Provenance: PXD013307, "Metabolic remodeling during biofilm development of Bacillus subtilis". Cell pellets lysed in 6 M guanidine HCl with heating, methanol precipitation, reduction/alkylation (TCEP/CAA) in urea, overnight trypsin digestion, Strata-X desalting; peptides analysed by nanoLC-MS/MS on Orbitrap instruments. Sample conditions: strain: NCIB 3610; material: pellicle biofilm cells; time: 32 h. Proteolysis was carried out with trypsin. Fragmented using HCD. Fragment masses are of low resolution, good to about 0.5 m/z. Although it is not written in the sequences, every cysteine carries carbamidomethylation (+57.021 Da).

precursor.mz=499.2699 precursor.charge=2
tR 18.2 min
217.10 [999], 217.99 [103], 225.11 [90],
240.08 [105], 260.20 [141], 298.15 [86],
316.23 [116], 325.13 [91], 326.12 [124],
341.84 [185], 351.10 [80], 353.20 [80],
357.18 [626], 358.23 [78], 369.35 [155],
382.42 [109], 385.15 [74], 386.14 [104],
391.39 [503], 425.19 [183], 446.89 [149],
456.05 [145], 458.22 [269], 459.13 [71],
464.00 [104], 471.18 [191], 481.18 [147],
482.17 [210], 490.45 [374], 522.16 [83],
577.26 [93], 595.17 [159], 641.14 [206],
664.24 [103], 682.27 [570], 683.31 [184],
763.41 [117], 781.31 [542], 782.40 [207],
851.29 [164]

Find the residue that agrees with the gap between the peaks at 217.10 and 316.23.
With a residue mass of 99.07, valine (V) matches the gap of 99.13.

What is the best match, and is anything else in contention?
#1 SEVSHTPLK - 99%

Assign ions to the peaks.
y2 260.20, y3 357.18, y4 458.22, y5 595.17, y6 682.27, y6++ 341.84, y7 781.31, y7++ 391.39, b2 217.10, b3 316.23, b6 641.14, b8 851.29, y5-H2O 577.26, y6-H2O 664.24, y7-H2O 763.41, b4-H2O 385.15, b5-H2O 522.16, b3-H2O or y5++ 298.15, precursor-H2O++ 490.45, y3 iso1 358.23, y4 iso1 459.13, y6 iso1 683.31, y7 iso1 782.40

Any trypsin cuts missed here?
Missed sites: 0.

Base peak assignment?
The m/z 217.10 peak is b2, meaning the first 2 residues (SE), charge 1+.

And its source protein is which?
Uncharacterized HTH-type transcriptional regulator YdzF (ydzF, O31494), residues 70 to 78.